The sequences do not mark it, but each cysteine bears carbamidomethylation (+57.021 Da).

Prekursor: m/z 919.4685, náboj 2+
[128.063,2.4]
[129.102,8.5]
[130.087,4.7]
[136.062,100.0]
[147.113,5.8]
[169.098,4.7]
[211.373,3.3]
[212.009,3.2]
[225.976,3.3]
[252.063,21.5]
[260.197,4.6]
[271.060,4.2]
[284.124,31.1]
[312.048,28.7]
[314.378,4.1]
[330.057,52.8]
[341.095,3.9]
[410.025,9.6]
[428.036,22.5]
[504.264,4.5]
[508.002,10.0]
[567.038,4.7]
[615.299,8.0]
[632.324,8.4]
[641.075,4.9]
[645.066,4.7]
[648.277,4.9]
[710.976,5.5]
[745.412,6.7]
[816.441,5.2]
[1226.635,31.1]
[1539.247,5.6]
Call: LTPADNPNAQAIQDELK - fairly high
Modifications: none; Chemical formula: C78H128N22O29; Theoretical neutral mass: 1836.9218 Da; Explained intensity: 21%; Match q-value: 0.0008; Residues whose order the peaks leave open: L1-N6, P7-Q10, D14-E15
Interpreted peaks: 1226.635 (y11) | 129.102 (y1-H2O) | 632.324 (y5) | 615.299 (y5-NH3) | 745.412 (y6) | 147.113 (y1) | 816.441 (y7) | 130.087 (y1-NH3) | 260.197 (y2) | 504.264 (y4)

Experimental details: The enzyme used for digestion was trypsin.